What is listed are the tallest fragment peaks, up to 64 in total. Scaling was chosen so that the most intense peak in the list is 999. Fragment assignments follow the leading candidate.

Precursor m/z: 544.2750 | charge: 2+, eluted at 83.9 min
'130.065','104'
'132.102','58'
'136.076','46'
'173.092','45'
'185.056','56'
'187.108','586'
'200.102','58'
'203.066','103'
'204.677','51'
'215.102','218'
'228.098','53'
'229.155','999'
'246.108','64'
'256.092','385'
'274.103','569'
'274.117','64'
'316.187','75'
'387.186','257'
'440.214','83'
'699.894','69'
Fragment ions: 132.10 -> y1 +L | 229.16 -> y2 +P | 316.19 -> y3 +S | 215.10 -> b2 +DV | 387.19 -> b4 +AT | 440.21 -> b5-H2O | 187.11 -> a2 | 173.09 -> int AT | 200.10 -> int AQ | 274.12 -> int WS
Matches:
1. DVATAQWSPL	very strong
PTMs: none
Elemental formula: C49H74N12O16
Monoisotopic mass: 1086.5346 Da
Explained intensity: 62%
Taxon: Mus musculus
Neutral mass: 1086.535 Da
Cleavage: one end was not made by the enzyme

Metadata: The sample comes from Mus musculus. Experimental condition: material: soleus muscle fiber sarcoplasm, laser-microdissected; extract: tryptic digest. Protease used: trypsin. Acquisition was done on Q Exactive.